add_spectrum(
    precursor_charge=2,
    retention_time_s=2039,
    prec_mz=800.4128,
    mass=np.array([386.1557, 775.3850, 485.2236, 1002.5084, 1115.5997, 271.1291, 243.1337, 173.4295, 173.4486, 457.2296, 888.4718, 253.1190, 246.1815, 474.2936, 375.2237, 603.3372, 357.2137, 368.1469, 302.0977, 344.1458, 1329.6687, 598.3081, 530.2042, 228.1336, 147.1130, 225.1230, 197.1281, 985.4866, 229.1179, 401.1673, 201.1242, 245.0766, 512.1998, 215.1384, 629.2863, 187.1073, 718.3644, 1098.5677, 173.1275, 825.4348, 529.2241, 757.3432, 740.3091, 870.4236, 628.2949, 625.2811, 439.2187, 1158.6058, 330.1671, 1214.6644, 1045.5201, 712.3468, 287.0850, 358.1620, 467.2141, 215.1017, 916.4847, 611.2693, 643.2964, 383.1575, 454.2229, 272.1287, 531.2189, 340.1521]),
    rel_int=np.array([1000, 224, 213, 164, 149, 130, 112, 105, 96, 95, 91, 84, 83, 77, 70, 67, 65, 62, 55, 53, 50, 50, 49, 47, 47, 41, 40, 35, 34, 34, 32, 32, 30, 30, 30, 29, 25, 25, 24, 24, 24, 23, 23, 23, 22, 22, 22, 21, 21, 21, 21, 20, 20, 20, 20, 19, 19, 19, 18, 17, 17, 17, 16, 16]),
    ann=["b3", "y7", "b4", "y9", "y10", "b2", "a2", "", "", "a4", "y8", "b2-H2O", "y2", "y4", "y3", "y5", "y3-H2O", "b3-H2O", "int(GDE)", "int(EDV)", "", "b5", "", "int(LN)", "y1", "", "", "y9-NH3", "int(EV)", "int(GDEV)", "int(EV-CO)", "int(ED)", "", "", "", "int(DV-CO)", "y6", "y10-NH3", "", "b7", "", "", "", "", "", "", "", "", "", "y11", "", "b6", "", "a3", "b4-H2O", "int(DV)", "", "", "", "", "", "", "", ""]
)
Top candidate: (+42.01)-VEDVLNIGDEVEVK (0.80); else something else (0.20)
Observed mass: 1598.811 Da

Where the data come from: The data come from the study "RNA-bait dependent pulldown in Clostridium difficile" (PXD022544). The sample under study is from Clostridioides difficile 630. Sample conditions: strain: 630; material: cell lysate; extract: RNA-bait pull-down eluate (streptavidin beads). The enzyme used for digestion was trypsin. Measured on Orbitrap Fusion (HCD).